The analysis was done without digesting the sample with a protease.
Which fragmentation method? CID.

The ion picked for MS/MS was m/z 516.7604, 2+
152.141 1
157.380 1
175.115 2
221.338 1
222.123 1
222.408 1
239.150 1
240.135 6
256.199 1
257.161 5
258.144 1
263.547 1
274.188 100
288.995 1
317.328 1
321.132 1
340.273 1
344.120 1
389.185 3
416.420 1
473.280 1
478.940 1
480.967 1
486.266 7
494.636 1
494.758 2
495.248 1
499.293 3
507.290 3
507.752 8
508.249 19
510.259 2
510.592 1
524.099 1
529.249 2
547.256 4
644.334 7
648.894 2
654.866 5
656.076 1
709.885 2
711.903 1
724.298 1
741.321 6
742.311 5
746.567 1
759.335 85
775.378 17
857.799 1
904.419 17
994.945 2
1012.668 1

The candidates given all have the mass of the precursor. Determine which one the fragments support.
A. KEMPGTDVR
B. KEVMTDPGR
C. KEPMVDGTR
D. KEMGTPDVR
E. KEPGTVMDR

D, namely KEMGTPDVR.

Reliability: confident
Fragment ions:
mz,ion
274.188,y2
486.266,y4
644.334,y6
775.378,y7
904.419,y8
258.144,b2
389.185,b3
547.256,b5
759.335,b7
257.161,y2-NH3
240.135,b2-H2O
529.249,b5-H2O
741.321,b7-H2O
742.311,b7-NH3
507.752,prec-H2O 2+
508.249,prec-NH3 2+